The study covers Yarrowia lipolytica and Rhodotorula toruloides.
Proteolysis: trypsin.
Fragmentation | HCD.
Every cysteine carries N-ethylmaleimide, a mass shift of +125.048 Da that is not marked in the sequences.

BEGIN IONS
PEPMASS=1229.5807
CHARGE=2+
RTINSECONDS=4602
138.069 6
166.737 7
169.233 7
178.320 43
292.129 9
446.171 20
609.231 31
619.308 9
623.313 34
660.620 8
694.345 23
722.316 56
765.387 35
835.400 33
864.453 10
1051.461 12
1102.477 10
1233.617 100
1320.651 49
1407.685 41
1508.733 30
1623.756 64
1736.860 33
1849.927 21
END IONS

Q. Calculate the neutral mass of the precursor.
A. 2457.147 Da, the result of (m/z minus 1.00728) times 2.

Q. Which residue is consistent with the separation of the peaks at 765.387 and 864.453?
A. Subtraction gives 99.066, which matches the residue mass of valine (V) (99.068).

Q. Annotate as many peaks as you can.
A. 623.31 y6 | 694.35 y7 +A | 765.39 y8 +A | 864.45 y9 +V | 1233.62 y13 | 1320.65 y14 +S | 1407.69 y15 +S | 1508.73 y16 +T | 1623.76 y17 +D | 1849.93 y19 +LI | 446.17 b4 | 609.23 b5 +Y | 722.32 b6 +L | 835.40 b7 +I | 292.13 int(QY)

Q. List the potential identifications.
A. DMAQYLIDTSSPNGTVAASFNGAK (prob. 99%)

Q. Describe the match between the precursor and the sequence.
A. Compared with the calculated m/z (1229.5814), the error amounts to -0.6 ppm.

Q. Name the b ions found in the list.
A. b4, b5, b6 and b7.

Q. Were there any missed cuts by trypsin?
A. The peptide contains none.

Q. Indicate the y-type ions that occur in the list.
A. y6, y7, y8, y9, y13, y14, y15, y16, y17 and y19.